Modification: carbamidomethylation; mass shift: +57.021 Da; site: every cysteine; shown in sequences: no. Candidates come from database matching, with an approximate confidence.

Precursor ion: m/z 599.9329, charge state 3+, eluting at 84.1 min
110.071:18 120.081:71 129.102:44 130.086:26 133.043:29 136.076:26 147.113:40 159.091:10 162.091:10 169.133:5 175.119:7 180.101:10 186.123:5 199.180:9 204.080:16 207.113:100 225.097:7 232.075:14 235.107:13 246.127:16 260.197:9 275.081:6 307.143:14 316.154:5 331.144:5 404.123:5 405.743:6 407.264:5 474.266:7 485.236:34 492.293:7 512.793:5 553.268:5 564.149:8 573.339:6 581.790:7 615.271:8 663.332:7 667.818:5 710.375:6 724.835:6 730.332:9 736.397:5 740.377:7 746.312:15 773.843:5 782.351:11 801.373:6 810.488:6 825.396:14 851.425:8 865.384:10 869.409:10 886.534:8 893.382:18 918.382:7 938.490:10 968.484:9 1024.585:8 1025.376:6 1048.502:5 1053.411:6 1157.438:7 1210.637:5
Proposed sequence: SFDNGDSHLDSSEFLK [almost certain, 99%]
Modified residues: none | Formula: C77H112N20O30 | Calculated mass: 1796.7853 Da | Protein match: Follistatin-related protein 1 (Fstl1, Q62356) | Residues: 153-168 | Protein's organism: Mus musculus | Observed mass: 1796.777 Da | Order not fixed by the main ion series: S1-F2, G5-D6, S7-H8, S11-E13
Ion assignments: 110.07 immonium H, 120.08 immonium F, 129.10 y(1)-H2O, 130.09 y(1)-NH3, 147.11 y(1), 207.11 a(2), 225.10 int SH, 235.11 b(2), 260.20 y(2), 407.26 y(3), 581.79 y(10)^2, 667.82 y(12)^2, 710.38 y(6), 724.84 y(13)^2, 773.84 y(14)-NH3^2, 782.35 y(14)^2, 825.40 y(7), 938.49 y(8), 1157.44 b(11)-H2O

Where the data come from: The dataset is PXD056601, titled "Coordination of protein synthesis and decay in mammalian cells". Sampled organism(s): Mus musculus. The protease here was trypsin. Measured on Orbitrap Exploris 480 (HCD).